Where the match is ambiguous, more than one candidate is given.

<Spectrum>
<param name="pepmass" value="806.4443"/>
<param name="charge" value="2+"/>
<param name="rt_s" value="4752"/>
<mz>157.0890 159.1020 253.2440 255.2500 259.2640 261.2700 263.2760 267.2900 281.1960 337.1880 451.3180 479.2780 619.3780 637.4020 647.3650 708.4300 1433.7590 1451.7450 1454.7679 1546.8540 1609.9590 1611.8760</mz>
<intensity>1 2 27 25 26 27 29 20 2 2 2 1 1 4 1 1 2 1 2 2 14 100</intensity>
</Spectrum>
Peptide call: (tmtpro)-SSPAC(cam)PAWK(tmtpro)
Probability: 90%
Next best: none
Molecular formula: C60[13C]14H116N14[15N]4O19S
Theoretical neutral mass: 1610.8736 Da
Precursor error: +0.3 ppm
Cleavages seen: 5 of 8
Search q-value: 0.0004
Observed mass: 1610.874 Da
Peak assignments: precursor at 1611.8760, y2 at 637.4020, y1 at 451.3180, y3 at 708.4300, b4 at 647.3650, b2 at 479.2780

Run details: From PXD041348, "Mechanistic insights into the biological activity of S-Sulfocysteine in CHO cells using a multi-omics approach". Species of origin: Cricetulus griseus. Conditions of this sample: run type: fraction series; strain: CHO-K1 GS; material: cells; extract: tryptic peptides, high pH reversed-phase fraction; fraction: fraction 4. Digestion protease: trypsin. Which instrument? timsTOF Pro.